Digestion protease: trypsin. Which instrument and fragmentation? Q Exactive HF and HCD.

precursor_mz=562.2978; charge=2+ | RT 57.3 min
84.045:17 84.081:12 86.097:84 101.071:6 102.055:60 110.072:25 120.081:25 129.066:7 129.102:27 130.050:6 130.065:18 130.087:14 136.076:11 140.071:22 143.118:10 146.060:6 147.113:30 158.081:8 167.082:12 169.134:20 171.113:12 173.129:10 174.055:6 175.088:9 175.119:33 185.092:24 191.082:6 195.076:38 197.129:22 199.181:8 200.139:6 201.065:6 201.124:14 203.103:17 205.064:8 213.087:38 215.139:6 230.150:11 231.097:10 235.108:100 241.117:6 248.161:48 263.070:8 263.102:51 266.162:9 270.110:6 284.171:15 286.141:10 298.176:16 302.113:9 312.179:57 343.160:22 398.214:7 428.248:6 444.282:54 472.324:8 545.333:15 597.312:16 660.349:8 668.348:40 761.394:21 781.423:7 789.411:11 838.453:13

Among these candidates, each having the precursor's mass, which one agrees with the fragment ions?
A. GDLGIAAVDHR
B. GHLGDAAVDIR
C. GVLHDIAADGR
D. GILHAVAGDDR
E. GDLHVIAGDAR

GDLGIAAVDHR, choice A. b and y ions matched: 7 for A, 1 for B, 1 for C, 2 for D and 3 for E.

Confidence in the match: 99%
Fragment assignments:
imm L/I 86.097
y2 312.179
y6 668.348
y1 175.119
imm H 110.072
b4 343.160
y5 597.312
y8 838.453
b3 286.141